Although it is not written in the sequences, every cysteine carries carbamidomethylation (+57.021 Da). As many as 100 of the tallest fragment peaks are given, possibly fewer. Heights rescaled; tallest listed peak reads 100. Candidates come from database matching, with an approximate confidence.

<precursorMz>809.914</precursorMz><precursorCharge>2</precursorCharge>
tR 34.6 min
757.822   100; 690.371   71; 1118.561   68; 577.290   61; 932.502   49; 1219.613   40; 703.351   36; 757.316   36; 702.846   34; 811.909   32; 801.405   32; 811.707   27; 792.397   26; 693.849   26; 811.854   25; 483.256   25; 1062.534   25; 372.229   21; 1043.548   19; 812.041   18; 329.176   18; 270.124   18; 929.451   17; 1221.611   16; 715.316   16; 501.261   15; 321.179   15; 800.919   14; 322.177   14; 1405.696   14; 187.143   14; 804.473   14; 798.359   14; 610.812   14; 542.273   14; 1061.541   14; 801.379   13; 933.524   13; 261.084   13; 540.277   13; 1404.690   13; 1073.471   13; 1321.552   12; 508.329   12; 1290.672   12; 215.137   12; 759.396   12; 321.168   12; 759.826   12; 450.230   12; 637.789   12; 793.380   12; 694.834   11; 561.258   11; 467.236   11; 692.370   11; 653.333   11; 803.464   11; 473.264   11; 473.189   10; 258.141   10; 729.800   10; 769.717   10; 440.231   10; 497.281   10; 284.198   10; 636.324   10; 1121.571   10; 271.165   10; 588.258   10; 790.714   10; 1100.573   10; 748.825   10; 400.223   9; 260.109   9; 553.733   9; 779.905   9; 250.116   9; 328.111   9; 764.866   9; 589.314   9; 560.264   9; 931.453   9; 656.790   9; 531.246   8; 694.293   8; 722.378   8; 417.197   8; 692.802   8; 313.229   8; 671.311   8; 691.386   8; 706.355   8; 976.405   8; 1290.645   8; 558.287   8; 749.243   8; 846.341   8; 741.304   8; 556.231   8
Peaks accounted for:
690.371	y6
1118.561	y10
577.290	y5
932.502	y8
1219.613	y11
703.351	y13++ isotope
702.846	y13++
801.405	p-NH3++
693.849	y13-H2O++
483.256	b5-H2O
1043.548	y9-H2O
329.176	b3
929.451	b9
501.261	b5
321.179	y3
800.919	p-H2O++
1405.696	y13 isotope
187.143	a2
798.359	b8-H2O
1061.541	y9
540.277	b6-H2O
1404.690	y13
215.137	b2
759.396	y14++
803.464	y7
1100.573	y10-H2O
400.223	b4
560.264	y5-NH3
1290.645	y12
558.287	b6
Putative peptide: TLNATGEEIIQQSSK
Probability correct: 0.99
Also possible: nothing close
Calculated mass: 1617.8210 Da
Share of listed intensity explained: 42%
Bonds covered: 11 of 14
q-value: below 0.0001
Protein match: Dystrophin (DMD, P11532)
Residues: 2161-2175
Stretches of unproven order: S13-K15

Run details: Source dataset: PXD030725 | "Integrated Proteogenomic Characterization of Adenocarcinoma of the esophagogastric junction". The sample was obtained from Homo sapiens. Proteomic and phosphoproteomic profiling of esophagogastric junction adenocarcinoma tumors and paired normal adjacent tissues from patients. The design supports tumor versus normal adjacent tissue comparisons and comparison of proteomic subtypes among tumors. Recorded for this sample: material: esophagogastric junction tissue. Digestion was done with trypsin. Mass spectrometer: autoflex.